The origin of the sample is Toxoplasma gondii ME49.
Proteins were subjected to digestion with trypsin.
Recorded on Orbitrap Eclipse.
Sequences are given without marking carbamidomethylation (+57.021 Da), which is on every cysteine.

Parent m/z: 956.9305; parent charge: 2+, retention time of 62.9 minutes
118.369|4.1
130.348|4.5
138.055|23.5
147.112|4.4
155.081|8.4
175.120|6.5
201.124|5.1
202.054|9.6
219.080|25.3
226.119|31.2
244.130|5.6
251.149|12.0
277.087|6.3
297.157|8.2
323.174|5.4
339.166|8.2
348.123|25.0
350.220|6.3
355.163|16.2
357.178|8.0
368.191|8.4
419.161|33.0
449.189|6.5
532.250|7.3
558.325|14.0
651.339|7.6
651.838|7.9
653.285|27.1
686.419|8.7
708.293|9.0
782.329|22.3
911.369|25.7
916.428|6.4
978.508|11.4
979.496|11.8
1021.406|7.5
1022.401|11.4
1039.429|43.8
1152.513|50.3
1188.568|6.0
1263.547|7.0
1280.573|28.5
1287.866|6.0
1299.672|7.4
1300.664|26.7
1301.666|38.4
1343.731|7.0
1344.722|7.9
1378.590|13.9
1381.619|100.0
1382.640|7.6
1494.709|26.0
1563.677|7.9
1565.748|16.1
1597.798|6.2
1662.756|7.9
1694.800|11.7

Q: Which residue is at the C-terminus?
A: R = arginine.

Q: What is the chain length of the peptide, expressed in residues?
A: The peptide is 16 residues long.

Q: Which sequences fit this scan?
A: AM(+15.99)EAITQLQEEGFNCR
Match confidence: near certain
Lower-ranked matches: nothing close

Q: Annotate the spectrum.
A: 155.08 (b2-CH4SO), 175.12 (y1), 219.08 (b2), 277.09 (int. M(+15.99)E), 348.12 (b3), 355.16 (b4-CH4SO), 419.16 (b4), 449.19 (y3), 532.25 (b5), 653.29 (y5), 782.33 (y6), 911.37 (y7), 1022.40 (y8-NH3), 1039.43 (y8), 1152.51 (y9), 1263.55 (y10-NH3), 1280.57 (y10), 1381.62 (y11), 1494.71 (y12), 1565.75 (y13), 1694.80 (y14)

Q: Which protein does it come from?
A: Eukaryotic translation initiation factor 5B (TGME49_214270, S8GDQ5), residues 707 to 722.

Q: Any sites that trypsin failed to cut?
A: No, none.

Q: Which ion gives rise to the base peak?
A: m/z 1381.619 is assigned as y11, that is, the last 11 residues (TQLQEEGFNCR), charge 1+.

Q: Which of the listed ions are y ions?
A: y1, y3, y5, y6, y7, y8, y9, y10, y11, y12, y13 and y14.